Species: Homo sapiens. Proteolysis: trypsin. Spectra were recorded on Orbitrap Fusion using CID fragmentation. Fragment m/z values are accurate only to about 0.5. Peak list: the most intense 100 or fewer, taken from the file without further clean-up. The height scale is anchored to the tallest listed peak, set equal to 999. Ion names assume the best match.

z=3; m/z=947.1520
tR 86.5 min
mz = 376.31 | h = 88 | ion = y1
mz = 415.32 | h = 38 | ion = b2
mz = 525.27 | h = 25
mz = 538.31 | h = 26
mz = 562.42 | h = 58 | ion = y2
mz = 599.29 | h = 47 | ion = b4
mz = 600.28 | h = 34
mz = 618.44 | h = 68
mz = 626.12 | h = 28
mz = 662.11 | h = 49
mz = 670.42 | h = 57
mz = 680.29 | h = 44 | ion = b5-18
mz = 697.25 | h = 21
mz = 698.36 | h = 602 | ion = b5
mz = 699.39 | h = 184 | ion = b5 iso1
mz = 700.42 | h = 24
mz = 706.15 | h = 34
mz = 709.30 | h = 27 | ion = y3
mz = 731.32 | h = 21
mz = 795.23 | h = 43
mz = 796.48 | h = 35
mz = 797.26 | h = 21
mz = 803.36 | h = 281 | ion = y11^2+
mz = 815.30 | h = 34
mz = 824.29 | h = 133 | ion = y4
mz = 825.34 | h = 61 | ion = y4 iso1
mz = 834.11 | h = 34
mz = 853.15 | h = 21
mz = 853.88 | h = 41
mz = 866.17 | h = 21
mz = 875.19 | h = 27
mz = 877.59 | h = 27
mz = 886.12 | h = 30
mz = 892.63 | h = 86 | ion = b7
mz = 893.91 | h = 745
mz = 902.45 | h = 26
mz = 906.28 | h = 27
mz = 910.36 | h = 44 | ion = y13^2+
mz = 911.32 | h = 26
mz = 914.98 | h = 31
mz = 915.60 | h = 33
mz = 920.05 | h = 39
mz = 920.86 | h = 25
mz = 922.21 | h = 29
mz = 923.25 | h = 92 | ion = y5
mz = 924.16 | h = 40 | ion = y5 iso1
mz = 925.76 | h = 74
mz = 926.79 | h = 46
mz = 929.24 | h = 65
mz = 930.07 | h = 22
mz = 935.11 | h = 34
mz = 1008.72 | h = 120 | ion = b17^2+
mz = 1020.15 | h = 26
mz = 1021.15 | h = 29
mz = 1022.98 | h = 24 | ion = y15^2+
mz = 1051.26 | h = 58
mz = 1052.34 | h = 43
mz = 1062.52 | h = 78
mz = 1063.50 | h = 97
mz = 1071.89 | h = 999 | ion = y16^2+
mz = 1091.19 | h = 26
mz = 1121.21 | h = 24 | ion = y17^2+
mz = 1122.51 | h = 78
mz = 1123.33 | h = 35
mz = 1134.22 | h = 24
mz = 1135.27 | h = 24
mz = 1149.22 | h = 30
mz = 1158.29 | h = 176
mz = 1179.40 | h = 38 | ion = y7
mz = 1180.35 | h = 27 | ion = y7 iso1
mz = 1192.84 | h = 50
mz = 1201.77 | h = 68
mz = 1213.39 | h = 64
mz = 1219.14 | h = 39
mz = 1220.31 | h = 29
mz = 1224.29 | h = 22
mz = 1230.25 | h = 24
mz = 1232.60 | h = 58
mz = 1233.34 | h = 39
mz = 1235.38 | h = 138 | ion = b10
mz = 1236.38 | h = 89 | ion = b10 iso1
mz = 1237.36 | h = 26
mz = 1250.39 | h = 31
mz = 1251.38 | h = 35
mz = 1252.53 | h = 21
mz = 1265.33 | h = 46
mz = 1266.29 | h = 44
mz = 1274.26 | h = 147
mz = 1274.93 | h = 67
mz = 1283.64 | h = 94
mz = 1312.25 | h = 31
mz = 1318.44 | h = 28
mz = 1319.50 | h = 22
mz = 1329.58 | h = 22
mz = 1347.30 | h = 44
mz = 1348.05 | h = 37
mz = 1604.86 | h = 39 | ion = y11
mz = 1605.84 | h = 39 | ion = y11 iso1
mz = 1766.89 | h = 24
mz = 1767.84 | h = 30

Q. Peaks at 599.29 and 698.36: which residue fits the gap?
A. The separation is 99.07, consistent with valine (V) at residue mass 99.07.

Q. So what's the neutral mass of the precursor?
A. Result 2838.434 Da; calc: (m/z − 1.00728) × 3.

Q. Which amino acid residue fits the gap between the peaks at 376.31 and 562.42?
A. Gap 186.11: tryptophan (W), residue mass 186.08.

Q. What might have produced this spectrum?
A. (tmt)-NAPSVPPQNTPQEAQQVDM(ox)WK(tmt)
Confidence in the match: 99%

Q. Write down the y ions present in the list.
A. y1, y2, y3, y4, y5, y7, y11, y13, y15, y16 and y17.

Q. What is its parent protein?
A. Cleavage stimulation factor subunit 3 (CSTF3, Q12996), residues 233 to 253.

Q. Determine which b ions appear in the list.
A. b2, b4, b5, b7, b10 and b17.